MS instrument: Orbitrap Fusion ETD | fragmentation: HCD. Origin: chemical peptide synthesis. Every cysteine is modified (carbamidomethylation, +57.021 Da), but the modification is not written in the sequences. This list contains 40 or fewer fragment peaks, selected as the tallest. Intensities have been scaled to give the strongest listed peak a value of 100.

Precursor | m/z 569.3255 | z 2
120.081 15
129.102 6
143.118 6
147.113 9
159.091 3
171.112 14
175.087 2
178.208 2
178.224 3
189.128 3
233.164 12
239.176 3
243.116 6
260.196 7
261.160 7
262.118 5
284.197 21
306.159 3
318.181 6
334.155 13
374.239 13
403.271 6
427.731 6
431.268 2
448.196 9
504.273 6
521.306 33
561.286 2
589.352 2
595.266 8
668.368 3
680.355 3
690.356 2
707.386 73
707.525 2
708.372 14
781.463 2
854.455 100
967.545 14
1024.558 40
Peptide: LGIFWFNIK, firm, 99%
Modified residues: none; Formula: C59H84N12O11; Calculated monoisotopic mass: 1136.6383 Da; Precursor error: -1.6 ppm; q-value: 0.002; Neutral mass: 1136.636 Da; Order taken from the database: none
Assigned peaks:
- y(1), 147.11
- y(2), 260.20
- y(3), 374.24
- y(4), 521.31
- y(4)++, 261.16
- y(5), 707.39
- y(6), 854.46
- y(6)++, 427.73
- y(7), 967.55
- y(8), 1024.56
- b(2), 171.11
- b(3), 284.20
- b(4), 431.27
- y(1)-H2O, 129.10
- y(5)-NH3, 690.36
- a(2), 143.12
- a(4), 403.27
- int. FN, 262.12
- int. FW-CO, 306.16
- int. GIF, 318.18
- int. FW, 334.16
- int. WFN, 448.20
- int. WFNI, 561.29
- int. FWFN, 595.27
- imm(F), 120.08
- imm(W), 159.09